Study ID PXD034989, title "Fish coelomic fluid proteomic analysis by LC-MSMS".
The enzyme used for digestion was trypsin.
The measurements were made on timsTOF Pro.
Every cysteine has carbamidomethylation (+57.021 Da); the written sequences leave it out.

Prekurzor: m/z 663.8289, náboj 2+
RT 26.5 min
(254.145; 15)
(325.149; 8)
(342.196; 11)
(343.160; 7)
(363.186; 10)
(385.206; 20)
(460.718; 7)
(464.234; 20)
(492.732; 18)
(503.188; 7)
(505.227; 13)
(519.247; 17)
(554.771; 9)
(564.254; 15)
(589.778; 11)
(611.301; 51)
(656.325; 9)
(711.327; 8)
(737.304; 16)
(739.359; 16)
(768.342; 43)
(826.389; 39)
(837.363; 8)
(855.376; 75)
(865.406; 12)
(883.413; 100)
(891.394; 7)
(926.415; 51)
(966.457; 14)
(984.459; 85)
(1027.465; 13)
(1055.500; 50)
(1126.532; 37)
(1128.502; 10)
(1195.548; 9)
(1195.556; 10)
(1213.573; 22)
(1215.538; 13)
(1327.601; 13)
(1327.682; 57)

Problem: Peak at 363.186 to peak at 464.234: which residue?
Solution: A residue mass of 101.048, that of threonine (T), matches the observed gap of 101.048.

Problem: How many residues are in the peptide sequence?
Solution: 13 residues long.

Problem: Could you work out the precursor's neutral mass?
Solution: The m/z less the proton mass (1.00728), all multiplied by 2, is 1325.643 Da.

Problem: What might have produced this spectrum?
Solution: ISAATGSQFTDTK 0.99

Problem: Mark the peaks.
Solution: 363.186 y3, 464.234 y4, 492.732 y9^2, 519.247 y10-18^2, 611.301 y5, 739.359 y6, 826.389 y7, 865.406 y8-18, 883.413 y8, 966.457 y9-18, 984.459 y9, 1055.500 y10, 1126.532 y11, 1195.556 y12-18, 1213.573 y12
Probably co-isolated: ISTTASGFTCQR [z=2] - 564.254 y4, 768.342 y6, 855.376 y7, 926.415 y8, 1027.465 y9, 1128.502 y10, 1215.538 y11